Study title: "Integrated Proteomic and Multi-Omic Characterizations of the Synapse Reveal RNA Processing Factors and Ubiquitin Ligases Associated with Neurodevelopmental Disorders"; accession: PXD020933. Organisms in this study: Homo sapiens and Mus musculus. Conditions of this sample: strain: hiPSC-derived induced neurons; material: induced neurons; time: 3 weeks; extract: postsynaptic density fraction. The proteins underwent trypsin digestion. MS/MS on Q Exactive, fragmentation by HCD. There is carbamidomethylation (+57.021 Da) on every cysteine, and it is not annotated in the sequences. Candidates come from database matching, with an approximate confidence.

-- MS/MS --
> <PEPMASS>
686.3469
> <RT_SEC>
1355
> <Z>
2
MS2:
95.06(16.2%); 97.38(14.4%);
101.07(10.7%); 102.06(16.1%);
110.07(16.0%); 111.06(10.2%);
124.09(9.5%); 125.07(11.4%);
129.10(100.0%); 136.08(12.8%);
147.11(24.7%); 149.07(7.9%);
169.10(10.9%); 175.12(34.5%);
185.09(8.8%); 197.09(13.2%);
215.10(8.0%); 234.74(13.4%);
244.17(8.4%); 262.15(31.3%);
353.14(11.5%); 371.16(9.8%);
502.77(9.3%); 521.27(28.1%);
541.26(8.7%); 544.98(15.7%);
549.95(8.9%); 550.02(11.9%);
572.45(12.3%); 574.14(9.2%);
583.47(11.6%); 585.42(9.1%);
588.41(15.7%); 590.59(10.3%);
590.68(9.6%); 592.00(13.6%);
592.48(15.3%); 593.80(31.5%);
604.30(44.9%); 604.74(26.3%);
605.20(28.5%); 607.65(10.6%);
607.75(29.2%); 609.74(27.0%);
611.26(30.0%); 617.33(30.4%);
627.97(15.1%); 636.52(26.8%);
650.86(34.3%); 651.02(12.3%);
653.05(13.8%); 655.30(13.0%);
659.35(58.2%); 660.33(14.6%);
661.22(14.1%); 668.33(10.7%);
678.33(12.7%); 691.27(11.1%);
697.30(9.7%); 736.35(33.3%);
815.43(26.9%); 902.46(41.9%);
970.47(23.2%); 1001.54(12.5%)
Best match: DPSAVSGVPGKDSR
Posterior probability: 0.90
Modifications: none
Precursor error: +0.2 ppm
Bonds covered: 6 of 13
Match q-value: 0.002
From protein: Rap guanine nucleotide exchange factor 1 (RAPGEF1, Q13905)
Protein positions: 630-643
Species: Homo sapiens
Observed mass: 1370.679 Da
Peak identities: 175.12 y1, 262.15 y2, 659.35 y6, 815.43 y8, 902.46 y9, 1001.54 y10, 371.16 b4, 353.14 b4-H2O, 185.09 a2